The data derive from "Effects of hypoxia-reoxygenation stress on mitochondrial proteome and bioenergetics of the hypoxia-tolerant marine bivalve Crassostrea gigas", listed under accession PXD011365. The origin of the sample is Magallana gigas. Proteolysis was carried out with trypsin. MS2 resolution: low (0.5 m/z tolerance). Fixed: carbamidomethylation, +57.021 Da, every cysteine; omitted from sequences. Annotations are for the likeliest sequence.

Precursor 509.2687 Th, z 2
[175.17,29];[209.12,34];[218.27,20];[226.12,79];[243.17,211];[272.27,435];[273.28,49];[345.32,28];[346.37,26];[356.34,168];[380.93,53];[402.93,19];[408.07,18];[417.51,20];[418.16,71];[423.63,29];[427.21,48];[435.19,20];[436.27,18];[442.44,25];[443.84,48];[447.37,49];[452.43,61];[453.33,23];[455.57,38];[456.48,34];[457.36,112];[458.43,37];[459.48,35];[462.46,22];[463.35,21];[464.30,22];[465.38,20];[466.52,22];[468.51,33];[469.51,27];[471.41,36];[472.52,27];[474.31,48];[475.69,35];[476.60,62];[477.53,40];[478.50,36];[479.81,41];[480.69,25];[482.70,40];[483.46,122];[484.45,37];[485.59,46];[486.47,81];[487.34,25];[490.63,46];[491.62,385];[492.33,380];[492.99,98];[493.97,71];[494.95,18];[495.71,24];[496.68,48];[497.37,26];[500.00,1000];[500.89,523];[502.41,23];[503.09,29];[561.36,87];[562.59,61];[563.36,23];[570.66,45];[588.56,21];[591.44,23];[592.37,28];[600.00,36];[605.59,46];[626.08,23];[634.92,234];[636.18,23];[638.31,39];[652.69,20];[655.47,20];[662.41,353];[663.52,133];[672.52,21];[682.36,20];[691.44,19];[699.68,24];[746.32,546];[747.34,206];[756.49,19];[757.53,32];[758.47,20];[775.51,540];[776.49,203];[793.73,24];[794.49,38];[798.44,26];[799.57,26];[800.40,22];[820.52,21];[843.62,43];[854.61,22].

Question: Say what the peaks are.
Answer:
* 218.27 = y_2
* 226.12 = b_2-NH3
* 243.17 = b_2
* 356.34 = b_3
* 447.37 = y_4
* 457.36 = b_4
* 458.43 = b_4 isotope
* 500.00 = prec-H2O++
* 561.36 = y_5
* 662.41 = y_6
* 663.52 = y_6 isotope
* 757.53 = y_7-H2O
* 775.51 = y_7
* 776.49 = y_7 isotope

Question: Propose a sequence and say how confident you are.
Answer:
#1 NQLTNTQAK 0.99

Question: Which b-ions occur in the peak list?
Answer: b2, b3 and b4.

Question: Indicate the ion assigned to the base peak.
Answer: The identity of the m/z 500.00 peak is prec-H2O++: the whole peptide after loss of water.

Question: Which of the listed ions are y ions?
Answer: y2, y4, y5, y6 and y7.

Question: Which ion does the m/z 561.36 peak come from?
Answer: m/z 561.36 is assigned as y_5, that is, the last 5 residues (NTQAK), charge 1+.